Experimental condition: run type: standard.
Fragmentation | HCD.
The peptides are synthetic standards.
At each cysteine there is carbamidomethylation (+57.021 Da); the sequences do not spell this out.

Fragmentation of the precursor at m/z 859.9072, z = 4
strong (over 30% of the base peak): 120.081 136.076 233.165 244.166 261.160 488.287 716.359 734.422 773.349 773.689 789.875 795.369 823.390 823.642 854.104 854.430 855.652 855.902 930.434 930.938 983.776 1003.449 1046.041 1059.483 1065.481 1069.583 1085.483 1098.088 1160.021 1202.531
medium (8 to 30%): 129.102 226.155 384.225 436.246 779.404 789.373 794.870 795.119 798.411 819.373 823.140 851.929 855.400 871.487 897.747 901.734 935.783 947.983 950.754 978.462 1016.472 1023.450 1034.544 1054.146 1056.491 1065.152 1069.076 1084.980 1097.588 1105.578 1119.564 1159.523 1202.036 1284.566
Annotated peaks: 120.081 immonium F, 129.102 y1-H2O, 136.076 immonium Y, 226.155 y2-H2O, 233.165 a2, 244.166 y2, 261.160 b2, 436.246 y7++, 488.287 y4, 716.359 y11++, 734.422 y6, 773.349 y19+++, 773.689 y19+++ M+1, 789.373 b13++, 789.875 b13++ M+1, 794.870 y26++++, 795.119 y26++++ M+1, 795.369 y26++++ M+2, 823.140 y27++++, 823.390 y27++++ M+1, 823.642 y27++++ M+2, 855.400 parent-H2O++++, 855.652 parent-NH3++++, 855.902 parent-NH3++++ M+1, 871.487 y7, 897.747 y22+++, 901.734 b22+++, 930.434 y15++, 930.938 y15++ M+1, 950.754 b23+++, 983.776 b24+++, 1003.449 b17++, 1016.472 y25+++, 1034.544 y8, 1059.483 y26+++, 1065.152 b26+++, 1065.481 b26+++ M+1, 1084.980 b18++, 1085.483 b18++ M+1, 1105.578 y9, 1119.564 b9, 1159.523 y19++, 1160.021 y19++ M+1, 1202.036 b20++, 1202.531 b20++ M+1
Sequence: FLEDQIVHHPETMPSEDYYAYHFVPFPK [0.99]
Precursor error: +2.5 ppm
Neutral mass: 3435.600 Da